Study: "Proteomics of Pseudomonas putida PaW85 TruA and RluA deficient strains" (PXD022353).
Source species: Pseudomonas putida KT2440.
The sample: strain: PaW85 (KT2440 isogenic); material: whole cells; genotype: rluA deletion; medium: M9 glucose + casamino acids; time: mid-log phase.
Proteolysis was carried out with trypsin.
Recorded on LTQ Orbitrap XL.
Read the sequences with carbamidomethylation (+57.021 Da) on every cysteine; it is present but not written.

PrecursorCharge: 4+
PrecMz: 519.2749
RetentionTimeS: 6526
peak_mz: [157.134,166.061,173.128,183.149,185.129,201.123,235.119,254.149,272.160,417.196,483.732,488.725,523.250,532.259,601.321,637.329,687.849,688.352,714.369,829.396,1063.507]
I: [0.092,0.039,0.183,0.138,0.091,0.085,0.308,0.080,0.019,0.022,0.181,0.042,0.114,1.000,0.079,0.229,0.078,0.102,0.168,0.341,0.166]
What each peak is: 714.369 = y6, 829.396 = y7 +N[Deamidated], 483.732 = y8²⁺ +H, 1063.507 = y9 +P, 532.259 = y9²⁺, 637.329 = y11²⁺ +PI, 687.849 = y12²⁺ +T, 185.129 = b2 +IA, 272.160 = b3 +S, 601.321 = b6 +ITD, 254.149 = b3-H2O, 157.134 = a2, 173.128 = int. SI-CO, 201.123 = int. SI, 235.119 = int. PH, 417.196 = int. SITD, 688.352 = y12²⁺ 13C
Best candidate: IASITDVTPIPHN[Deamidated]GCRPPK (confidence 0.98)
PTMs: deamidation on N13; Molecular formula: C90H148N26O28S; Calculated mass: 2073.0677 Da; Error: +1.3 ppm; Cleavages seen: 9 of 18; Stretches of unproven order: I1-A2, I4-D6, P9-I10, G14-K19